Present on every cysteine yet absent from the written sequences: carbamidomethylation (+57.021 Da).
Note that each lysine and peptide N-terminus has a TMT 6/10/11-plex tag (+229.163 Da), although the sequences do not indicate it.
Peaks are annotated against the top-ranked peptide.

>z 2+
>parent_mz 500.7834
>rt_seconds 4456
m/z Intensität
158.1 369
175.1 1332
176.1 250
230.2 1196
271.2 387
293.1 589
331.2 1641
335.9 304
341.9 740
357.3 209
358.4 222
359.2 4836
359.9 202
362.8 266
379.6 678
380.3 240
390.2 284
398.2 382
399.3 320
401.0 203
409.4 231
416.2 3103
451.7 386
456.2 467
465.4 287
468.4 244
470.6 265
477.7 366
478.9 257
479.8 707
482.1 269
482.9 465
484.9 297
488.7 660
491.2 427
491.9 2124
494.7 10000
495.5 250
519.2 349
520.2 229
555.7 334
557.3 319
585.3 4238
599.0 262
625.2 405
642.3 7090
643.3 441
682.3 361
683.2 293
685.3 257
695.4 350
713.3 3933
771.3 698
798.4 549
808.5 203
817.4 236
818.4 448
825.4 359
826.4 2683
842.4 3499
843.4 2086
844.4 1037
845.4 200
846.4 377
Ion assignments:
y1	175.1
y4	456.2
y5	585.3
y6	642.3
b2	416.2
b5	713.3
b6	826.4
b2-H2O	398.2
b6-H2O	808.5
a1	331.2
a5	685.3
a6	798.4
y3 or b1	359.2
parent-H2O²⁺	491.9
y6 iso1	643.3
Assignment: EGEPALR (probable, 90%) / EGPEALR (outside chance, 5%)
Two adjacent residues could be the other way round.
Modifications: only the fixed ones
Chemical formula: C40[13C]4H74N11[15N]O14
Calculated mass: 999.5552 Da
Intensity explained: 50%
Cleavages seen: 5 of 6
Organism: Rattus norvegicus

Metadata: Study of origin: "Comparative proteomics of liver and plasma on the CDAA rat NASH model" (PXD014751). In terms of species, the sample is from Rattus norvegicus. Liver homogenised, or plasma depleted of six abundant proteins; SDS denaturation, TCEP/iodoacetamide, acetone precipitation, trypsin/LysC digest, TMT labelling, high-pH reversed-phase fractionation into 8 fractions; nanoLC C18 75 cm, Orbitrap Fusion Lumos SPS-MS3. The sample: strain: Han Wistar (RjHan:WI); time: 12 weeks on diet; diet: CDAA and CSAA animals mixed in one TMT plex. Proteolysis: trypsin. The fragmentation method was CID, and the measurements were made on Orbitrap Fusion Lumos. The fragment scans are low resolution (about ±0.5 m/z).